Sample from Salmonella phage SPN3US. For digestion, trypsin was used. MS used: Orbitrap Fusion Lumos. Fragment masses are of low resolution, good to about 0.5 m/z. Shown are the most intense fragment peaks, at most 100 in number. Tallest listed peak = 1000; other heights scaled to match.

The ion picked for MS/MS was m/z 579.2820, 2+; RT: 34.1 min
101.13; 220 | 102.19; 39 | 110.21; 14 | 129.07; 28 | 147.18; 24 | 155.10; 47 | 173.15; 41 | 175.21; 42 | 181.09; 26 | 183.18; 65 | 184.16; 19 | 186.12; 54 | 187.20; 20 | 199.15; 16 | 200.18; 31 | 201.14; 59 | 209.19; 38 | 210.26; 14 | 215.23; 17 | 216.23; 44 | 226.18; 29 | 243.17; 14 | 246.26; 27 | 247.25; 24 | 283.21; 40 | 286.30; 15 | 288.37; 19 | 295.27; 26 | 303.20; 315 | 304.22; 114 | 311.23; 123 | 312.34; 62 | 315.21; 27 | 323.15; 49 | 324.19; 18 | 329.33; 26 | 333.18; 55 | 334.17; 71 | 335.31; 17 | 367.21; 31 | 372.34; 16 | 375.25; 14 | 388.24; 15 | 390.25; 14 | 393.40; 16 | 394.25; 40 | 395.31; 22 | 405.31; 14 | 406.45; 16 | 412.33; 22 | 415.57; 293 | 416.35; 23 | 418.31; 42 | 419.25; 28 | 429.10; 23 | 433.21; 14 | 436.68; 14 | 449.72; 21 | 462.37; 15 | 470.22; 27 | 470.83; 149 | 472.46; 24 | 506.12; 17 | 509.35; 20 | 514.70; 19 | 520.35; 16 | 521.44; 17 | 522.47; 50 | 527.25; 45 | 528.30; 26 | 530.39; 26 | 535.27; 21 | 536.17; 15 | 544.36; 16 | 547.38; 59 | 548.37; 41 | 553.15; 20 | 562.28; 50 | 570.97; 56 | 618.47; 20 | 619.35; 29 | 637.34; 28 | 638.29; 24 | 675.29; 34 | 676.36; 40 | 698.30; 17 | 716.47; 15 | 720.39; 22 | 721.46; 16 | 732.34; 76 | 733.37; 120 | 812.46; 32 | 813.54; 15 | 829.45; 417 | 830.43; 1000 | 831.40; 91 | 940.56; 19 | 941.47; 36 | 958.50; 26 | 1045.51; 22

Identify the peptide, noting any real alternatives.
1. LSQPGGAEDQR | 99%

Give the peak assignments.
y8+ at 829.45 | y2+ at 303.20 | y8++ at 415.57 | b3-H2O+ at 311.23 | y7+ at 732.34 | b2-H2O+ at 183.18 | b2+ at 201.14 | y4+ at 547.38 | y1+ at 175.21 | y3+ at 418.31 | a2+ at 173.15 | y6+ at 675.29 | y8-NH3+ at 812.46 | y8-NH3+ isotope at 813.54

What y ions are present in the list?
y1, y2, y3, y4, y6, y7 and y8.

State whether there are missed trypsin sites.
Zero.

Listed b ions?
b2.